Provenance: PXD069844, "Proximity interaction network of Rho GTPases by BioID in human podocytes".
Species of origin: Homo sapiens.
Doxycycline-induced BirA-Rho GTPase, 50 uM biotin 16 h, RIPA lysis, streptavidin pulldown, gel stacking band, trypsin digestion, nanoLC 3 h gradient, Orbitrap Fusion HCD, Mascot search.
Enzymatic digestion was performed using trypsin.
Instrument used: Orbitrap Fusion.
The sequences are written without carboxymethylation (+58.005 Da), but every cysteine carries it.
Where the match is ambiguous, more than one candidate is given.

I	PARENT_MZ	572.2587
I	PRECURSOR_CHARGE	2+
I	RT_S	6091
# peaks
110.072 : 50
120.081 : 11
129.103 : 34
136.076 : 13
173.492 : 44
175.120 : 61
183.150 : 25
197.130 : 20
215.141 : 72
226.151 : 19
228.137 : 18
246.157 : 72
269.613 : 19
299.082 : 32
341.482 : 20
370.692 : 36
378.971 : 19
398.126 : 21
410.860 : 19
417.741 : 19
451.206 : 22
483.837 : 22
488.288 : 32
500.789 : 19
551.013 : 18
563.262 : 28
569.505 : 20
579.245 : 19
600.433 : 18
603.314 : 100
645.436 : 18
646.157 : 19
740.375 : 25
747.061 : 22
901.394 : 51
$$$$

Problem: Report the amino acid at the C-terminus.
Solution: That is arginine (R).

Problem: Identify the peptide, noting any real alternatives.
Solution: {"EICHDLEAR": "99%"}

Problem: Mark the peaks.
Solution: y_1 at 175.120; y_2 at 246.157; y_4 at 488.288; y_5 at 603.314; y_6 at 740.375; y_6++ at 370.692; y_7 at 901.394; y_7++ at 451.206; a_2 at 215.141; precursor-H2O++ at 563.262; internal-CH at 299.082; imm(H) at 110.072

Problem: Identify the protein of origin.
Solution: Myosin-9 (MYH9, P35579), residues 915 to 923.

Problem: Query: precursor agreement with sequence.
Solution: theoretical_mz=572.2586; error=+0.2 ppm.

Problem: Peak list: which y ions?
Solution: y1, y2, y4, y5, y6 and y7.

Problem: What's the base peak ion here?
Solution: At m/z 603.314 the ion is y_5, which denotes the last 5 residues (DLEAR), charge 1+.